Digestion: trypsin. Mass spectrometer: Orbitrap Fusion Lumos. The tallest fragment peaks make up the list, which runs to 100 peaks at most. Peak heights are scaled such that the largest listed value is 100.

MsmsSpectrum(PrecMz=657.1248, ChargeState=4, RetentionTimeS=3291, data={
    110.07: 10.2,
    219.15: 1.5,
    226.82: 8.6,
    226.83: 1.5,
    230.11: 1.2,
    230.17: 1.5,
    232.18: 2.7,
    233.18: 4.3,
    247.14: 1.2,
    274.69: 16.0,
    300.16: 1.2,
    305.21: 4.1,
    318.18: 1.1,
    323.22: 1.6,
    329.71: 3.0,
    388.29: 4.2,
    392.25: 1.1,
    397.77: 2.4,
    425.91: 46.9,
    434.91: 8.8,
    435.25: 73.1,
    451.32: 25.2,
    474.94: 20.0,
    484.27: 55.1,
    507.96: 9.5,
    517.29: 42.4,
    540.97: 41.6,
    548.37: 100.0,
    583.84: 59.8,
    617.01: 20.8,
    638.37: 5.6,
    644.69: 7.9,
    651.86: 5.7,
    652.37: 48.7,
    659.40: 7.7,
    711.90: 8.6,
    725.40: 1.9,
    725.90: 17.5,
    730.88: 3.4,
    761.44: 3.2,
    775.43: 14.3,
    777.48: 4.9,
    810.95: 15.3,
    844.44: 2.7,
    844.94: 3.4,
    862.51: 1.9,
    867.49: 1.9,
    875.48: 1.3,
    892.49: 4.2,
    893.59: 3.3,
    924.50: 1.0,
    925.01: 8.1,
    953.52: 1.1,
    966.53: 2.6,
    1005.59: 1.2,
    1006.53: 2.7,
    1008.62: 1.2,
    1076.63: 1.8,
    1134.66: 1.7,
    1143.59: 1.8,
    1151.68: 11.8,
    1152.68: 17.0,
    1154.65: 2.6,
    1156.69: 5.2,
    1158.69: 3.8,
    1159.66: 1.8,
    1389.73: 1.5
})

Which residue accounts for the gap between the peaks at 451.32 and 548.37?
Observed difference: 97.05. Matching residue: proline (P). Residue mass: 97.05.

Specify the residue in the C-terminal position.
Lysine, i.e. K.

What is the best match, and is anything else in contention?
  (+304.21)-GK(+304.21)EQDHFVALDTQPK(+304.21), high, 99%

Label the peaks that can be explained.
451.32 is y1 +K(+304.21), 548.37 is y2 +P, 274.69 is y2(2+), 777.48 is y4 +TQ, 1005.59 is y6 +LD, 1076.63 is y7 +A, 397.77 is b2(2+) +(+304.21)-GK(+304.21), 583.84 is b5(2+) +EQD, 652.37 is b6(2+) +H, 435.25 is b6(3+), 725.90 is b7(2+) +F, 484.27 is b7(3+), 775.43 is b8(2+) +V, 517.29 is b8(3+), 810.95 is b9(2+) +A, 540.97 is b9(3+), 867.49 is b10(2+) +L, 925.01 is b11(2+) +D, 617.01 is b11(3+), 659.40 is y3-17, 875.48 is y5-17, 966.53 is b12-18(2+), 219.15 is internal-FV-28, 230.11 is internal-TQ, 247.14 is internal-FV, 300.16 is internal-ALD, 318.18 is internal-FVA, 110.07 is immonium H, 305.21 is cleaved tag

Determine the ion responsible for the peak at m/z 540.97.
m/z 540.97, ion b9(3+), the first 9 residues (GKEQDHFVA), charge 3+.